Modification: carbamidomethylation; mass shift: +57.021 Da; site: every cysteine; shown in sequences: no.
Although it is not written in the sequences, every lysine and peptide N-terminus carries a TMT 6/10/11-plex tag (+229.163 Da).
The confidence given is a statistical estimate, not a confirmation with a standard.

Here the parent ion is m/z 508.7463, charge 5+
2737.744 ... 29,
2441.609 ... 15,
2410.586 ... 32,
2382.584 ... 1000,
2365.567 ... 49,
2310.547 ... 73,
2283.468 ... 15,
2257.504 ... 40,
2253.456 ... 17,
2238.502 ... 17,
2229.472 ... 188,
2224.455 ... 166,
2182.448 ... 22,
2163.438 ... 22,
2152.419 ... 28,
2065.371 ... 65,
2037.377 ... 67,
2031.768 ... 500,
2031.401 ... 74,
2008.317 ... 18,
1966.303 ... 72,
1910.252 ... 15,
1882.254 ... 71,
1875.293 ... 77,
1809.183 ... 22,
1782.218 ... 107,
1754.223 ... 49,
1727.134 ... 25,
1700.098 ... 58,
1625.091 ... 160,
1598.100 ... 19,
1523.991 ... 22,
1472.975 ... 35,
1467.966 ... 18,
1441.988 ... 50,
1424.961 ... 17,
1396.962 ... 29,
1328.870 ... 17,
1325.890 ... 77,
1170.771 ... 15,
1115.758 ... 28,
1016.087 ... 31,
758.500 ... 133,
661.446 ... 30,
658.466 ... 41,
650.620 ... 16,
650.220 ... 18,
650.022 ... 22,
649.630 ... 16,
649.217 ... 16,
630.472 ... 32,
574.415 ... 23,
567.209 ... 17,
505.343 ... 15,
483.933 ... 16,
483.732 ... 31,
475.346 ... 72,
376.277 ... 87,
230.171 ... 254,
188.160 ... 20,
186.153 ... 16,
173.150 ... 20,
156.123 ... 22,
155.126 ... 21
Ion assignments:
ion	m/z
y1 +K	376.277
y2 +V	475.346
y3 +V	574.415
y4 +S	661.446
y5 +P	758.500
y6 +K	1115.758
y8 +NV	1328.870
y11 +PKV	1882.254
b2 +AK	658.466
b6	1325.890
b7 +V	1424.961
b8 +K	1782.218
b10 +PS	1966.303
b11 +V	2065.371
a2	630.472
a7	1396.962
a8	1754.223
a11	2037.377
precursor-NH3^5	505.343
cleaved tag	230.171
Proposed peptide: AKPKVNVKPSVVK (prob. 99%)
Theoretical neutral mass: 2538.6963 Da | Error: -0.5 ppm | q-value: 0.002 | Protein match: Zinc finger CCCH domain-containing protein 11A (ZC3H11A, O75152) | Protein positions: 647-659 | Species: Homo sapiens | Measured neutral mass: 2538.695 Da | Stretches of unproven order: A1-K2, P3-V5

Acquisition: The material is from Homo sapiens. The sample: strain: iPSC line with NKX2-1 GFP and SFTPC tdTomato reporters; material: iPSC-derived alveolar epithelial type 2 cells; genotype: doxycycline-inducible KRAS G12D in AAVS1; extract: phosphopeptide enrichment; tmt mix: doxycycline vs vehicle. Digest: trypsin. Analysis was carried out on Q Exactive HF-X. Fragments with a clear isotope pattern were recalculated as singly charged ions.